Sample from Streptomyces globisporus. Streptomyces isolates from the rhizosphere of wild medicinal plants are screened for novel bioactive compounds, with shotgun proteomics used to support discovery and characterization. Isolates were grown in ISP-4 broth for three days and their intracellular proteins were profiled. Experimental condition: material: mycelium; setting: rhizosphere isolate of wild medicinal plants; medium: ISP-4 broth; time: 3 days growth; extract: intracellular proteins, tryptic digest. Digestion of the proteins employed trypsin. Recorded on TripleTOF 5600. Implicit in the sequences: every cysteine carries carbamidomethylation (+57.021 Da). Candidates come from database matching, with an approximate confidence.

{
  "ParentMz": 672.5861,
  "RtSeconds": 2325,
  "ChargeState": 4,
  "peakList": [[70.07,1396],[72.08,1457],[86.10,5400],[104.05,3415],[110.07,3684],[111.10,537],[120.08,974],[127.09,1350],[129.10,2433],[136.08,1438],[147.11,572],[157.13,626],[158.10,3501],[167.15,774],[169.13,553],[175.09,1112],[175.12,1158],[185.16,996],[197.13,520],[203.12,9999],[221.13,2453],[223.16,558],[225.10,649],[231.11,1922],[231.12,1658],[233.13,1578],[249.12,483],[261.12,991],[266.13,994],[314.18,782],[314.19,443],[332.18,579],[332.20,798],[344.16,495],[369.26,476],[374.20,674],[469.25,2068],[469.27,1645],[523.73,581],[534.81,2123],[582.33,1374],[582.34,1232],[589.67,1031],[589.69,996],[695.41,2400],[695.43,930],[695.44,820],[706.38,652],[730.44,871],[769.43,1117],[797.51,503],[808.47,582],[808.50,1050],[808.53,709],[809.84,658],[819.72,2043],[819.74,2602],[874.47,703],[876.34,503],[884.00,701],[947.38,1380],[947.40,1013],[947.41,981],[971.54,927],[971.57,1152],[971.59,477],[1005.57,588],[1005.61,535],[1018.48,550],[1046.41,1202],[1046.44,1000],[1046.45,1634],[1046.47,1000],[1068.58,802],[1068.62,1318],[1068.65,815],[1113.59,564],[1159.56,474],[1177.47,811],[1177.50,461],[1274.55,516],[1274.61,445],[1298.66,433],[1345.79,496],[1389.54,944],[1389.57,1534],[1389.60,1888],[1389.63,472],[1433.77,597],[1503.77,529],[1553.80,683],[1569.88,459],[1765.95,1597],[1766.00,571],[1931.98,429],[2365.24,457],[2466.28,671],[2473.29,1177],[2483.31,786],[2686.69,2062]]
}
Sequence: MVSDQERMEAVLDDPYILIHQGK
Conf.: almost certain
Mods: none; Elemental formula: C116H187N31O38S2; Precursor mass error: +2.2 ppm; Bonds covered: 12 of 22; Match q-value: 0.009; From protein: Chaperonin GroEL (groEL, A0ABN8UUR1); Residues: 202-224; Protein's organism: Streptomyces globisporus; Termini: one end was not made by the enzyme; Stretches of unproven order: M1-V2, S3-A10, Q21-G22
Fragment matches: 203.12 = a(2) | 86.10 = imm L/I | 110.07 = imm H | 104.05 = imm M | 819.74 = y(21)+++ | 534.81 = y(9)++ | 469.25 = y(4) | 231.11 = b(2) | 72.08 = imm V | 136.08 = imm Y | 70.07 = imm P | 1068.62 = y(9) | 582.34 = y(5) | 971.57 = y(8) | 808.50 = y(7) | 695.43 = y(6) | 332.20 = y(3) | 314.18 = y(3)-H2O | 706.38 = y(12)++ | 147.11 = y(1) | 1389.63 = b(12) | 1177.50 = b(10) | 1298.66 = y(11)